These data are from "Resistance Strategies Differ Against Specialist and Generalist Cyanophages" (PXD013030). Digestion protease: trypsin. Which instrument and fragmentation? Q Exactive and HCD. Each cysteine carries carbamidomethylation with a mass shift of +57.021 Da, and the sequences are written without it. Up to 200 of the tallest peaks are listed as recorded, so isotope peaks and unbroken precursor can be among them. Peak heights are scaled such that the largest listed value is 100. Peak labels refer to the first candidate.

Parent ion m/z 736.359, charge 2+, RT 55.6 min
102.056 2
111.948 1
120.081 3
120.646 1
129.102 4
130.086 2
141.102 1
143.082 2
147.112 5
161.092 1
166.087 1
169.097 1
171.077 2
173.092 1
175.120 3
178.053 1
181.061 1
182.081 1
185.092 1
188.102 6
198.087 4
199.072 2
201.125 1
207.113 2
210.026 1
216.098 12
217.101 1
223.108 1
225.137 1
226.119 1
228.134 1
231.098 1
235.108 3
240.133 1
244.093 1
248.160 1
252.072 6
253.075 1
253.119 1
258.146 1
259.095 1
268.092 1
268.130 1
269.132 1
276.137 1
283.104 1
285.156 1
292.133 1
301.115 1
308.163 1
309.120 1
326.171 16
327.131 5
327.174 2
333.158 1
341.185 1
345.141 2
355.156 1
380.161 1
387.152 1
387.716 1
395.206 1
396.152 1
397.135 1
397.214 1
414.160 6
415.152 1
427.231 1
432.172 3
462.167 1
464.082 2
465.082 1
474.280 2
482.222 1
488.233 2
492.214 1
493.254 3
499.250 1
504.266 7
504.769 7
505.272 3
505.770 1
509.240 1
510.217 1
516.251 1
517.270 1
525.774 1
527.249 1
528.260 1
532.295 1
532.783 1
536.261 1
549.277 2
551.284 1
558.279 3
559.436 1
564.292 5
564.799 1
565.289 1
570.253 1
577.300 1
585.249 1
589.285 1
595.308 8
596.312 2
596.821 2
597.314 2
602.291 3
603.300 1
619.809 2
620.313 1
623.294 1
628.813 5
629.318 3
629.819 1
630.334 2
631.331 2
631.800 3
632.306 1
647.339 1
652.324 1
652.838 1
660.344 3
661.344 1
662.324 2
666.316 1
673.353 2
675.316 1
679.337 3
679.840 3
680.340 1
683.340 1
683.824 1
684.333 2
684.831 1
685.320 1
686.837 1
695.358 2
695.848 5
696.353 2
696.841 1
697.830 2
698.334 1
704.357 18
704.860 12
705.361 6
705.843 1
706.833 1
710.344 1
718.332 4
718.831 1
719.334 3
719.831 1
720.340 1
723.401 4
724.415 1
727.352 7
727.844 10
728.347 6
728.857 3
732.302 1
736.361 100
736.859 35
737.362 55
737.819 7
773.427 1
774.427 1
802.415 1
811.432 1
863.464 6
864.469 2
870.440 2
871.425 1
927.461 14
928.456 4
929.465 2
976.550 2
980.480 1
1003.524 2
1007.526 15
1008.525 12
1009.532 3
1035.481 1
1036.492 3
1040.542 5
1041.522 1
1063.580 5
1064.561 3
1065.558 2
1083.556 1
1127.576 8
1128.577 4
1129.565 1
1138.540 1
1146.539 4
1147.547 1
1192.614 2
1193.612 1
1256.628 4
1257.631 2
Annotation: none made
Proposed peptide: no peptide assigned
Observed mass: 1470.703 Da